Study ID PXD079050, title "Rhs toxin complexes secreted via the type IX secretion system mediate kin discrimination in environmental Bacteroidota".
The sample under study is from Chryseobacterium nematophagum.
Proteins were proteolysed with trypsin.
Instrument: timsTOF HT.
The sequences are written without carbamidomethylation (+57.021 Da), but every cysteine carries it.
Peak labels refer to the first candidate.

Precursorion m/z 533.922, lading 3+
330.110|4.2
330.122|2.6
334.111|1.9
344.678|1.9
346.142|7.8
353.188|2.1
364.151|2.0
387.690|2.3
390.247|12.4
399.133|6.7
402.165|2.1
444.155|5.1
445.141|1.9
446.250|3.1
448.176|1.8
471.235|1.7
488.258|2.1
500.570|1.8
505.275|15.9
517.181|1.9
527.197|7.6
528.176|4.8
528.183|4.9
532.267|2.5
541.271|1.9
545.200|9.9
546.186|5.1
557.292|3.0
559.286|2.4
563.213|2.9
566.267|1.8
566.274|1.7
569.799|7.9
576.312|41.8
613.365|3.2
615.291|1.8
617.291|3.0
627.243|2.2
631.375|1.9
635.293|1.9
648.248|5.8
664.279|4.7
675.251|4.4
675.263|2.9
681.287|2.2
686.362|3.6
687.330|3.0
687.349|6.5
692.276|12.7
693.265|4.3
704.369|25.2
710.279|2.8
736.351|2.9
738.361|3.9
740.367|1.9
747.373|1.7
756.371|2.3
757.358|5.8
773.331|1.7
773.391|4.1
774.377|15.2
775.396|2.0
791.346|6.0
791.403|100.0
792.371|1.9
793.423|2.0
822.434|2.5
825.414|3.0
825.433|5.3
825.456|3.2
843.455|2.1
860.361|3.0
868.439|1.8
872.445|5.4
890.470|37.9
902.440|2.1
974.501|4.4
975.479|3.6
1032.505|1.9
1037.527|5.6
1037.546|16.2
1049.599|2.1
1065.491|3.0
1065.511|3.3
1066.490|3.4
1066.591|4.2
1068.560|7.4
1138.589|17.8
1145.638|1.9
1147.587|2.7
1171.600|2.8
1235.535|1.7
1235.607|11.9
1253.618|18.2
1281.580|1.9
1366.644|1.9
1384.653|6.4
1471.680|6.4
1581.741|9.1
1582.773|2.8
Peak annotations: {"390.247": "y(3)", "505.275": "y(4)", "576.312": "y(5)", "704.369": "y(6)", "791.403": "y(7)", "890.470": "y(8)", "1037.546": "y(9)", "1138.589": "y(10)", "569.799": "y(10)(2+)", "1253.618": "y(11)", "1384.653": "y(12)", "1471.680": "y(13)", "736.351": "y(13)(2+)", "563.213": "b(5)", "710.279": "b(6)", "559.286": "y(5)-17", "686.362": "y(6)-18", "687.349": "y(6)-17", "773.391": "y(7)-18", "774.377": "y(7)-17", "387.690": "y(7)-17(2+)", "1235.607": "y(11)-18", "1366.644": "y(12)-18", "330.110": "b(3)-17", "444.155": "b(4)-18", "445.141": "b(4)-17", "545.200": "b(5)-18", "546.186": "b(5)-17", "692.276": "b(6)-18", "693.265": "b(6)-17", "791.346": "b(7)-18", "334.111": "internal SMD", "346.142": "internal DTF-18", "364.151": "internal DTF", "402.165": "internal SQAD"}
Peptide matches:
1) QSMDTFVSQADKSR	very strong
Modified residues: none; Elemental formula: C65H106N20O25S; Theoretical neutral mass: 1598.7359 Da; Explained intensity: 68%; Bond coverage: 11 of 13; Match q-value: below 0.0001; Observed mass: 1598.744 Da